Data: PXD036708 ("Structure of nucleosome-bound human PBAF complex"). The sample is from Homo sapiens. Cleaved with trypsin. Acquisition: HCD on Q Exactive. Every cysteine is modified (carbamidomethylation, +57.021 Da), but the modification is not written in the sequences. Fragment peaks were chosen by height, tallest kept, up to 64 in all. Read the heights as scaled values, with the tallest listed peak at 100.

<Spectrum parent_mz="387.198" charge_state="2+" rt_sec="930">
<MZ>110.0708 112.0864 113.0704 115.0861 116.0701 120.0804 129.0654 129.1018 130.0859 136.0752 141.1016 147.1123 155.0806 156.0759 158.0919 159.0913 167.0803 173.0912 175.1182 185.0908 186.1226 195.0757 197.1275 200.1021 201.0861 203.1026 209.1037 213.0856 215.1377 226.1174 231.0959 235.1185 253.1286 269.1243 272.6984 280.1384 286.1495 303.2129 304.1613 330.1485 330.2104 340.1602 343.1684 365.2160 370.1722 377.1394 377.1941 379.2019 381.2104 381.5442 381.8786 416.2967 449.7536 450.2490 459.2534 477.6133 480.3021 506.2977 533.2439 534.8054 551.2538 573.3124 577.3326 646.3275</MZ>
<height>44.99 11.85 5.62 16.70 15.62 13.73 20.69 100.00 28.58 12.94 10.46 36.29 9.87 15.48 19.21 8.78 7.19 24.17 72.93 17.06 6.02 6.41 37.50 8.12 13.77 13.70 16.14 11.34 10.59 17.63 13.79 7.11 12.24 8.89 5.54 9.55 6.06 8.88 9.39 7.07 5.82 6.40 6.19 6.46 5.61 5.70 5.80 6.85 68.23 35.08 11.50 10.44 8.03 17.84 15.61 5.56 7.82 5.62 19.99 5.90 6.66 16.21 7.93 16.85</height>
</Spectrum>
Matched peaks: no ion series assigned
Assignment: unassigned
Observed mass: 772.381 Da